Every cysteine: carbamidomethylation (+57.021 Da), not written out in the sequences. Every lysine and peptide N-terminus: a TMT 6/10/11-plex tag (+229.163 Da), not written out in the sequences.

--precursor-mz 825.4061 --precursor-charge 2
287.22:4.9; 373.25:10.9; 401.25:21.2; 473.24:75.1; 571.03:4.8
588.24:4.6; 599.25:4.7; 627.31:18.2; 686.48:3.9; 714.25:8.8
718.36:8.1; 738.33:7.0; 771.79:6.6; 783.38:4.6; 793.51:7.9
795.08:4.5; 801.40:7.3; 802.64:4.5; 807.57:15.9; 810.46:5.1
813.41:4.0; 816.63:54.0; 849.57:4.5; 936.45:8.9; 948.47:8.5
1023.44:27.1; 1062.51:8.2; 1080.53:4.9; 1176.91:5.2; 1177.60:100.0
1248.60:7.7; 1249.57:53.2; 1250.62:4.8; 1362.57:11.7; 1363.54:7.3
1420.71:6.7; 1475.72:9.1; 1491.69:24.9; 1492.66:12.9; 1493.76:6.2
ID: GNPESSFNDANLR (99%)
Modified residues: only the fixed ones; Calculated mass: 1648.8008 Da; Error: -1.9 ppm; Bond coverage: 11 of 12; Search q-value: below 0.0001; Protein's organism: Rattus norvegicus; Measured neutral mass: 1648.798 Da
Annotated peaks: 1177.60: b9, 473.24: y4, 816.63: precursor-H2O^2+, 1249.57: y11, 1023.44: y9, 401.25: b2, 627.31: b4, 1362.57: b11, 373.25: a2, 1475.72: b12, 936.45: y8, 714.25: b5, 948.47: b7, 1062.51: b8, 1248.60: b10, 801.40: b6, 287.22: b1, 1250.62: y11 isotope, 599.25: a4, 783.38: b6-H2O, 588.24: y5, 849.57: y7, 686.48: a5

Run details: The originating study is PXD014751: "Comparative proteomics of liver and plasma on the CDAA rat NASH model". In terms of species, the sample is from Rattus norvegicus. The sample: strain: Han Wistar (RjHan:WI); time: 12 weeks on diet; diet: CDAA and CSAA animals mixed in one TMT plex. Proteins were digested with trypsin. MS/MS on Orbitrap Fusion Lumos, fragmentation by CID. MS2 resolution: low (0.5 m/z tolerance).